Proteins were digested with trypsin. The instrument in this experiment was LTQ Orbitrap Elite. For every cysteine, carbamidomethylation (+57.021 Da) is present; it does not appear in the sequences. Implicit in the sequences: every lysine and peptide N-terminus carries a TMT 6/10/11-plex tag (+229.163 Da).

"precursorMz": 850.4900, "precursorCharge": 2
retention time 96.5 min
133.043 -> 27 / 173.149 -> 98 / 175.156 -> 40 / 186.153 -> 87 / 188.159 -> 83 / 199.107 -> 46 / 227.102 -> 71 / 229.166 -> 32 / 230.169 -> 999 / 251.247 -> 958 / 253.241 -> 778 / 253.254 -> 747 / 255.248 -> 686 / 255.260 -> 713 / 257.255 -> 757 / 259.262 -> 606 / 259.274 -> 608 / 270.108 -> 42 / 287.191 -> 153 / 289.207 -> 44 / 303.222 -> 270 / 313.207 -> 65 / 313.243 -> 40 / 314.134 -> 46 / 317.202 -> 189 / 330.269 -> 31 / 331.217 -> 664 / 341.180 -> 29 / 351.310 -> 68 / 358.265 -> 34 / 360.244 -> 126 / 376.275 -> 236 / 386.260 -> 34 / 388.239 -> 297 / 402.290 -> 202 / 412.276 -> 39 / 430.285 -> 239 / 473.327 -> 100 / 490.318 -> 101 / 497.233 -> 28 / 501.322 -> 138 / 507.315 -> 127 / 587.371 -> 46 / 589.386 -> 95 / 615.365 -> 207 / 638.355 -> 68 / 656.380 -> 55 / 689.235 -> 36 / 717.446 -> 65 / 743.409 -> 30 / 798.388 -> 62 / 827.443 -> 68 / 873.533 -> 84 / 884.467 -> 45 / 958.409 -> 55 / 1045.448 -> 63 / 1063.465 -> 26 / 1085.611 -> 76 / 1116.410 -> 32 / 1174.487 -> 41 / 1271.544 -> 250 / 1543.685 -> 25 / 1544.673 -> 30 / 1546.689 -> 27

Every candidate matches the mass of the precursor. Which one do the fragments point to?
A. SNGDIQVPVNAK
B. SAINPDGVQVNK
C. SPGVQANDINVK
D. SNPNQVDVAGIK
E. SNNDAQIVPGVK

Answer: B
Count the b and y ions that match: 2 for A, 12 for B, 4 for C, 2 for D and 2 for E.

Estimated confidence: confident
Peak identities:
- y1, 376.275
- y2, 490.318
- y3, 589.386
- y4, 717.446
- y6, 873.533
- y8, 1085.611
- b1, 317.202
- b2, 388.239
- b3, 501.322
- b4, 615.365
- b6, 827.443
- b7, 884.467
- y1-H2O, 358.265
- a1, 289.207
- a2, 360.244
- a3, 473.327
- a4, 587.371
- tag ion, 230.169
Probable co-eluting peptide: TVPESCCMMK (2+), giving b2 430.285, y2 507.315, y3 638.355, b4 656.380, b5 743.409, y4 798.388, y6 1045.448, y7 1174.487, y8 1271.544